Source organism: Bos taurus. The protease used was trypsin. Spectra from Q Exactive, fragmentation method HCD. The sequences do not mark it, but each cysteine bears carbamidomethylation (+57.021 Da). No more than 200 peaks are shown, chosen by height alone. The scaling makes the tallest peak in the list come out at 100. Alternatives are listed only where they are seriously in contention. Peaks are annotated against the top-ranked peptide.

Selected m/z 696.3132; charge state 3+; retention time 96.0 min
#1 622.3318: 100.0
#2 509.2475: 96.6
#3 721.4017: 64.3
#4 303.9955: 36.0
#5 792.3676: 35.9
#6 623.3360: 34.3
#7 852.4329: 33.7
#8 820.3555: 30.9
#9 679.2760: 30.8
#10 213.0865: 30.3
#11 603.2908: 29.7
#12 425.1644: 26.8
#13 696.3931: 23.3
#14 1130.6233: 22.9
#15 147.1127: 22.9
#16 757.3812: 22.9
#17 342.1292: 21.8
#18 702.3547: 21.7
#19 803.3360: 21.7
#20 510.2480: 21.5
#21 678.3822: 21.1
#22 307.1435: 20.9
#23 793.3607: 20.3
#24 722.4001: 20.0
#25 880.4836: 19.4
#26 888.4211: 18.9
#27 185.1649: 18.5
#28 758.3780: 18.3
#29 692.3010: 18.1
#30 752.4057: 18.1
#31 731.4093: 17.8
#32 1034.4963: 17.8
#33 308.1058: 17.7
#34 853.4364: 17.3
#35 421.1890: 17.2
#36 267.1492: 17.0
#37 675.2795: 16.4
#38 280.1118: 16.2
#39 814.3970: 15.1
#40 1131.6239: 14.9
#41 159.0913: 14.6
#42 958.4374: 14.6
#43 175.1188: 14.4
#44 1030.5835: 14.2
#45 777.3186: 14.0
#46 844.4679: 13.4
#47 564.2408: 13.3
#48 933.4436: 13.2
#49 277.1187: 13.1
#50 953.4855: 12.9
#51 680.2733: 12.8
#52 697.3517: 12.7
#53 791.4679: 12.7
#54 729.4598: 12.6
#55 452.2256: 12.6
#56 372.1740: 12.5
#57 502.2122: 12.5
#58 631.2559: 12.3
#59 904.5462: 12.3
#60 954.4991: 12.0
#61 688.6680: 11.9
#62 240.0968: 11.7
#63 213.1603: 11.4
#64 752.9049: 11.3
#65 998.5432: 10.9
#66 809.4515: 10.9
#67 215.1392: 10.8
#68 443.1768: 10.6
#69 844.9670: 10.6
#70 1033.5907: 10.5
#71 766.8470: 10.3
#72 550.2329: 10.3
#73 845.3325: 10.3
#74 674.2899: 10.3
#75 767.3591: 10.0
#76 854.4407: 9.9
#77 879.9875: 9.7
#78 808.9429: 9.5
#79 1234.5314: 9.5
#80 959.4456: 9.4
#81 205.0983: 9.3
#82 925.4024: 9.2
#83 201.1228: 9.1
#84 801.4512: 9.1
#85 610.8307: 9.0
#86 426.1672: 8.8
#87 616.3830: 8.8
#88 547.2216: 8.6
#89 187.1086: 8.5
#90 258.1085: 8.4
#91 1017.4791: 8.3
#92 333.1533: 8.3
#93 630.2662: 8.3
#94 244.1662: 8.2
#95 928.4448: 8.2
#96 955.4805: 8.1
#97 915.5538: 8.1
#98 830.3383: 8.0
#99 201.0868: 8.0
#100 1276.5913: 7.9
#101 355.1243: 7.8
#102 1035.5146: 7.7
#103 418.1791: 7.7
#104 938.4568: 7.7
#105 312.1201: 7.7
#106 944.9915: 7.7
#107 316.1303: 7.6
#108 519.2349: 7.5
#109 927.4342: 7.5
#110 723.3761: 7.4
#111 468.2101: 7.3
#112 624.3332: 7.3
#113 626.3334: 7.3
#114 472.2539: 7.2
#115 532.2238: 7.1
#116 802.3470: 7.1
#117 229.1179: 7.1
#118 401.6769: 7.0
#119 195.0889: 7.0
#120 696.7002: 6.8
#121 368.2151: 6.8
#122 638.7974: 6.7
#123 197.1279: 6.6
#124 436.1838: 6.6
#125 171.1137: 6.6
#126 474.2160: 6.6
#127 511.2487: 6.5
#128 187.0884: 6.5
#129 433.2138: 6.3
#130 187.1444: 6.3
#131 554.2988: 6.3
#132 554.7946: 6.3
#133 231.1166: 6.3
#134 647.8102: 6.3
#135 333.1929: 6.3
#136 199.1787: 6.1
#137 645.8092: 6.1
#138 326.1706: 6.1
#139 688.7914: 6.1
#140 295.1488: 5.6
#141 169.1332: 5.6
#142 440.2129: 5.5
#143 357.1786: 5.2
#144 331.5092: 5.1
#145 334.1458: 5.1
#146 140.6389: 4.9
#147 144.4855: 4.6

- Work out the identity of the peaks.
    147.1127 y(1)
  159.0913 imm. W
  307.1435 y(2)
  316.1303 b(3)-NH3
  333.1533 b(3)
  401.6769 y(6)-H2O^2
  418.1791 y(3)-H2O
  436.1838 y(3)
  502.2122 b(4)-NH3
  519.2349 b(4)
  547.2216 y(4)-NH3
  564.2408 y(4)
  630.2662 b(5)-H2O
  631.2559 b(5)-NH3
  674.2899 y(5)-H2O
  675.2795 y(5)-NH3
  692.3010 y(5)
  777.3186 b(6)
  802.3470 y(6)-H2O
  803.3360 y(6)-NH3
  820.3555 y(6)
  933.4436 y(7)
  1017.4791 y(8)-NH3
  1034.4963 y(8)

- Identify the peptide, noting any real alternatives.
  QGFWEEFETLQQQECK 0.99
Probable second peptide in the scan: CFIEEIPDETMVIGNYR [z=3] - y(1) 175.1188, b(2) 308.1058, b(3) 421.1890, y(3) 452.2256, y(4) 509.2475, b(4) 550.2329, y(5) 622.3318, b(5) 679.2760, y(6) 721.4017, y(7) 852.4329, y(8) 953.4855, b(10) 1234.5314